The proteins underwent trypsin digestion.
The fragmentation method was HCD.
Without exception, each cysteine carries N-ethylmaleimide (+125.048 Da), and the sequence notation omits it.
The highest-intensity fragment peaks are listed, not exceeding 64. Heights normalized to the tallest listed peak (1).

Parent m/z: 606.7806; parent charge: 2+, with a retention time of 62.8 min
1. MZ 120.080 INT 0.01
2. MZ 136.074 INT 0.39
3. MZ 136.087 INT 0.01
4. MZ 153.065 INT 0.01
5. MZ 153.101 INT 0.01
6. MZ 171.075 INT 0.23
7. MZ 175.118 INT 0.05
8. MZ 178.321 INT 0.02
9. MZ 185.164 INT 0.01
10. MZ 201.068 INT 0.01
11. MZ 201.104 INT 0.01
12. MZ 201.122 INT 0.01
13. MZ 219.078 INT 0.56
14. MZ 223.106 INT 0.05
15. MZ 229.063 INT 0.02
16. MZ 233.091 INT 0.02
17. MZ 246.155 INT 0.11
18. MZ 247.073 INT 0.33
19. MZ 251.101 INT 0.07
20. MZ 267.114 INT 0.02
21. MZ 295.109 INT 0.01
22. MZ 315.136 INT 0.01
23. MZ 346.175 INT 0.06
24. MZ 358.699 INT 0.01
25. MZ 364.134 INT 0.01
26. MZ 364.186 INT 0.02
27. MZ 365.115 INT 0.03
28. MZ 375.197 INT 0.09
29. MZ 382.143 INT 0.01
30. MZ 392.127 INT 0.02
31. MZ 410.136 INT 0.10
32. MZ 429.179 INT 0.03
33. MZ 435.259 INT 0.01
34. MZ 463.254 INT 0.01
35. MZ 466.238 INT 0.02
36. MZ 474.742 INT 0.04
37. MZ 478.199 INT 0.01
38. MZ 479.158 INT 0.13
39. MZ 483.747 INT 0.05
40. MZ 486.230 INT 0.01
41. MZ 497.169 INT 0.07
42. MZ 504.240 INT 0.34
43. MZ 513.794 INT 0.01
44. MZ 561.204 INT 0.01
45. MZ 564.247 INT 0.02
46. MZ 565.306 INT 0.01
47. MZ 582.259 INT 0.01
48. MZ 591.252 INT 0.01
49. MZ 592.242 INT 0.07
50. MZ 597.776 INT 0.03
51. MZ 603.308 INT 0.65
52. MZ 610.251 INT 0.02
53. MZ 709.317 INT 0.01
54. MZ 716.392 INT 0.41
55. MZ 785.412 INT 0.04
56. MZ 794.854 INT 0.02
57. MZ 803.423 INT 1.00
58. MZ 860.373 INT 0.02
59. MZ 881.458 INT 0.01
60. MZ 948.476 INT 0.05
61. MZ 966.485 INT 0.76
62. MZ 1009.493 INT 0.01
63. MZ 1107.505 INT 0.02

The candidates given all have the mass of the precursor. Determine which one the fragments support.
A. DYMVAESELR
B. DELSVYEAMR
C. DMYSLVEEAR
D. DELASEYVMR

Answer: C

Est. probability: 99%
Interpreted peaks: imm Y = 136.074, y1+ = 175.118, internal SL = 201.122, a2+ = 219.078, internal YS-CO = 223.106, b2-H2O+ = 229.063, internal YS-H2O = 233.091, y2+ = 246.155, b2+ = 247.073, internal YS = 251.101, internal MY-CO = 267.114, internal MY = 295.109, internal YSL-H2O = 346.175, y6++ = 358.699, internal YSL = 364.186, y3+ = 375.197, a3+ = 382.143, b3-H2O+ = 392.127, b3+ = 410.136, internal YSLV = 463.254, y8-H2O++ = 474.742, b4-H2O+ = 479.158, y8++ = 483.747, y4-H2O+ = 486.230, b4+ = 497.169, y4+ = 504.240, a5+ = 582.259, b5-H2O+ = 592.242, precursor-H2O++ = 597.776, y5+ = 603.308, b5+ = 610.251, b6+ = 709.317, y6+ = 716.392, y7-H2O+ = 785.412, y7+ = 803.423, y8-H2O+ = 948.476, y8+ = 966.485